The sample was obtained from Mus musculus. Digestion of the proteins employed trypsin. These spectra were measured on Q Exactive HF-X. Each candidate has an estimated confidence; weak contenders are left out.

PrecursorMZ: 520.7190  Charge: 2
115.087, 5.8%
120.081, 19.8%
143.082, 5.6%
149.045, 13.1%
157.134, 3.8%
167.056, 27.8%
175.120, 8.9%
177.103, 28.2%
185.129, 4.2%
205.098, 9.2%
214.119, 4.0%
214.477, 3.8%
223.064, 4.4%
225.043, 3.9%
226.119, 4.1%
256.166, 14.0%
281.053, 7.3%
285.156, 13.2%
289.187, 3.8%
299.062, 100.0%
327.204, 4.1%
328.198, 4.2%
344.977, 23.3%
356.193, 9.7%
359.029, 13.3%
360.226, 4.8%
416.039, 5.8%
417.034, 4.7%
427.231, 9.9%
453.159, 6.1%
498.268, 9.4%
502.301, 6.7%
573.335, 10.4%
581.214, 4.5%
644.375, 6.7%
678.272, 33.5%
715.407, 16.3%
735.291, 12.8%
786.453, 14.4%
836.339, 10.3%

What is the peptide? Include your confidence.
GFTGPQC[+45.9877]ER, probability 0.99

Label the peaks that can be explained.
120.08 -> Imm-F, 175.12 -> y1, 177.10 -> a2, 205.10 -> b2, 453.16 -> y3, 581.21 -> y4, 678.27 -> y5, 735.29 -> y6, 836.34 -> y7

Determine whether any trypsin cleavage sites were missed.
The peptide contains none.

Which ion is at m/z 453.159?
m/z 453.159 is y3: the last 3 residues (CER), charge 1+.

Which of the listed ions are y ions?
y1, y3, y4, y5, y6 and y7.